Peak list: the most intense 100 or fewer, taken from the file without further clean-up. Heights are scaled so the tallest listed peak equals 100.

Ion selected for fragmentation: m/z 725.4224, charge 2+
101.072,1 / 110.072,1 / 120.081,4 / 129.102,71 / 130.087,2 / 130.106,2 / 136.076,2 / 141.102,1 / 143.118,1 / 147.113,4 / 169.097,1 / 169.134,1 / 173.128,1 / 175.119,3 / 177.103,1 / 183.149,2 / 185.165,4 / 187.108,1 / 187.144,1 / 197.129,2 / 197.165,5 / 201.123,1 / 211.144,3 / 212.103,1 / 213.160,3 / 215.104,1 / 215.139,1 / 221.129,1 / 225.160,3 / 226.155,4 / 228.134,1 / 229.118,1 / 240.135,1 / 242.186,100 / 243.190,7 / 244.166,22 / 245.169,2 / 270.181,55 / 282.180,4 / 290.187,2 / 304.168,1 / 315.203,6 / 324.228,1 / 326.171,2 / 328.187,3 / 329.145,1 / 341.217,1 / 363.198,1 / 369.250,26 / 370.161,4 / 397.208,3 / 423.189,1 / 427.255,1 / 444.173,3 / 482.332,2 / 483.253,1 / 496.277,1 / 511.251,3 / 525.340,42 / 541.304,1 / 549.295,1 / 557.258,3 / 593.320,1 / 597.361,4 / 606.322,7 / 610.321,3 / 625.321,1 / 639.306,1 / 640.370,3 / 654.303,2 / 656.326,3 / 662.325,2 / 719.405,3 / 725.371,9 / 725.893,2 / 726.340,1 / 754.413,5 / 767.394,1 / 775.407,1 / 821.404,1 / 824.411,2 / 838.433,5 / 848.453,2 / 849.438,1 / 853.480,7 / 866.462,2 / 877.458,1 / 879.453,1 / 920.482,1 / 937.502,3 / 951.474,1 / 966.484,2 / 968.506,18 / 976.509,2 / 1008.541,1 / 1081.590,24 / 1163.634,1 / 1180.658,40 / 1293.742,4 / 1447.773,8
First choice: [Carbamidomethyl]-VIVIDVNDPLAPK (moderate, 80%)
Neutral mass: 1448.830 Da
Matched peaks: [(129.102, "a(1)"), (130.087, "y(1)-NH3"), (130.106, "a(1) 13C"), (141.102, "int AP-CO"), (147.113, "y(1)"), (169.097, "int AP"), (183.149, "int PL-CO"), (185.165, "int IV-CO"), (187.108, "int DV-CO"), (201.123, "int ID-CO"), (211.144, "int PL"), (213.160, "int IV"), (215.104, "int DV"), (226.155, "y(2)-H2O"), (229.118, "int ID"), (242.186, "a(2)"), (243.190, "a(2) 13C"), (244.166, "y(2)"), (245.169, "y(2) 13C"), (270.181, "b(2)"), (282.180, "int PLA"), (315.203, "y(3)"), (326.171, "int DPL"), (328.187, "int VID"), (329.145, "int DVN"), (369.250, "b(3)"), (397.208, "int DPLA"), (427.255, "int VIDV"), (444.173, "int DVND"), (482.332, "b(4)"), (525.340, "y(5)"), (541.304, "y(10)++"), (597.361, "b(5)"), (640.370, "y(6)"), (754.413, "y(7)"), (853.480, "y(8)"), (951.474, "y(9)-NH3"), (968.506, "y(9)"), (1081.590, "y(10)"), (1163.634, "y(11)-NH3"), (1180.658, "y(11)"), (1293.742, "y(12)")]

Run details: Organism(s): Verticillium dahliae JR2. Experimental condition: strain: JR2; material: mycelium; medium: simulated xylem medium; time: 2 days; extract: GFP pull-down eluate. Enzyme: trypsin. The spectra were recorded on Q Exactive HF. The software merged each recognised isotope cluster into one peak at charge 1.